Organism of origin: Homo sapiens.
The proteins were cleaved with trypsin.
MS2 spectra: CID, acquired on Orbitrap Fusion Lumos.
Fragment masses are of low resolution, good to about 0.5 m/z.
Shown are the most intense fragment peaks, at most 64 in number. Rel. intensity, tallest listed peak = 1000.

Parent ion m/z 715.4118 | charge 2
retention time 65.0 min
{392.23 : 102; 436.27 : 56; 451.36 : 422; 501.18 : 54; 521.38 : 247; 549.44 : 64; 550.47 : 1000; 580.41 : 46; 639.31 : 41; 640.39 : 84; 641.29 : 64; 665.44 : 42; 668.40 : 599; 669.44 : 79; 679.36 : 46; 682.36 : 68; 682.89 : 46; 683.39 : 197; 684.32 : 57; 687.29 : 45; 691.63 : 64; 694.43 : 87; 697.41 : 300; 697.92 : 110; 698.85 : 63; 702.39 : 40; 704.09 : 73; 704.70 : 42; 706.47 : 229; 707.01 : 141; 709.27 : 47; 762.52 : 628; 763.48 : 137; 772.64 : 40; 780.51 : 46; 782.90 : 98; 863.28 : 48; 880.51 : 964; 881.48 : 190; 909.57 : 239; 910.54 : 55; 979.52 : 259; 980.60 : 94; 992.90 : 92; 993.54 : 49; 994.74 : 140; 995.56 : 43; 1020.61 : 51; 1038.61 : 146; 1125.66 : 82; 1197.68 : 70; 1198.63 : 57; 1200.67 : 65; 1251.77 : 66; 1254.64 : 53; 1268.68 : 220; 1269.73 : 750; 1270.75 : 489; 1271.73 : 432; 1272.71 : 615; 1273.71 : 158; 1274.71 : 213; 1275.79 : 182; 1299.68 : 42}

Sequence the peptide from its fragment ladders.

The neutral mass calculated from the precursor m/z 715.4118 and charge 2+ is 1428.809 Da.

We read the y series from the C-terminus, starting from water plus a proton (19.018):
y1 451.36: +432.34 = K(+304.21)
y2 550.47: +99.11 = V
y3 665.44: +114.97 = D
y4 762.52: +97.08 = P
y5 909.57: +147.05 = F
y6 1038.61: +129.04 = E
From the final y ion to the full peptide (MH+): 391.21 = S with the terminal +304.21

b series read N-terminus first; origin at a proton (1.007):
b1 392.23: +391.22 = S with the terminal +304.21
b2 521.38: +129.15 = E
b3 668.40: +147.02 = F
b5 880.51: +212.11 = a gap, perhaps D + P, or L/I + V
b6 979.52: +99.01 = V
Last b ion to whole peptide (MH+, less water): 432.29 = K(+304.21)

Sequence matched: [TMTpro]-SEFPDVK[TMTpro] (theoretical mass 1428.811 Da).

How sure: 0.98
Interpreted peaks: 392.23 = b1; 451.36 = y1; 521.38 = b2; 550.47 = y2; 640.39 = a3; 665.44 = y3; 668.40 = b3; 669.44 = b3 iso1; 706.47 = precursor-H2O++; 762.52 = y4; 763.48 = y4 iso1; 880.51 = b5; 881.48 = b5 iso1; 909.57 = y5; 910.54 = y5 iso1; 979.52 = b6; 980.60 = b6 iso1; 1020.61 = y6-H2O; 1038.61 = y6